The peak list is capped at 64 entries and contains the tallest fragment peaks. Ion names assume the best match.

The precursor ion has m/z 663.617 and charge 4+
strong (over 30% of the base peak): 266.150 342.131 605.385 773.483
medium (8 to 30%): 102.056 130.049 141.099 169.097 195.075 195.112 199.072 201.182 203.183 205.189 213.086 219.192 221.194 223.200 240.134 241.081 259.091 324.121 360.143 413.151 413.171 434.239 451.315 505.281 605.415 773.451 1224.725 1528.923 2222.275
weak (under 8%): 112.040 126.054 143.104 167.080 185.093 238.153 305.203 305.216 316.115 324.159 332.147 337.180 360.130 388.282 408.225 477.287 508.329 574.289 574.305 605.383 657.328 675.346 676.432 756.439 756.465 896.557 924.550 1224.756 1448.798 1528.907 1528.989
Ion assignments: {"y1": 451.315, "y3": 605.385, "y4": 676.432, "y5": 773.483, "y9": 1528.923, "b1": 130.049, "b2": 259.091, "b3": 360.143, "y5-NH3": 756.465, "b2-H2O": 241.081, "b3-H2O": 342.131, "b4-H2O": 413.171, "a1": 102.056, "a3": 332.147, "internal-AP": 169.097, "internal-PP": 195.112, "internal-APA": 240.134, "internal-APP": 266.150, "internal-PAPAA": 408.225, "internal-PPAPA": 434.239}
Peptide call: (+42.01)-SETAPPAPAASTPPEK(+304.21)PAPGK(+304.21)
P(correct): 0.90
Modifications: acetylation on the N-terminus, an iTRAQ 8-plex tag on K16 and an iTRAQ 8-plex tag on K21
Molecular formula: C104[13C]14H191N29[15N]2O37
Calculated monoisotopic mass: 2650.4428 Da
Explained intensity: 54%
Bonds covered: 8 of 20
Protein match: H15 domain-containing protein (H1-1, A0ABI7YCY0)
Position in protein: 2-22
Measured neutral mass: 2650.439 Da
Order taken from the database: A4-T12, P13-K16, P19-G20

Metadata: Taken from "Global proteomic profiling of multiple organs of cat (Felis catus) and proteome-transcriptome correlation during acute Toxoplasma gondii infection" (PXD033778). The sample originates from Felis catus. Proteolysis: trypsin. The mass spectrometer used for acquisition was TripleTOF 5600.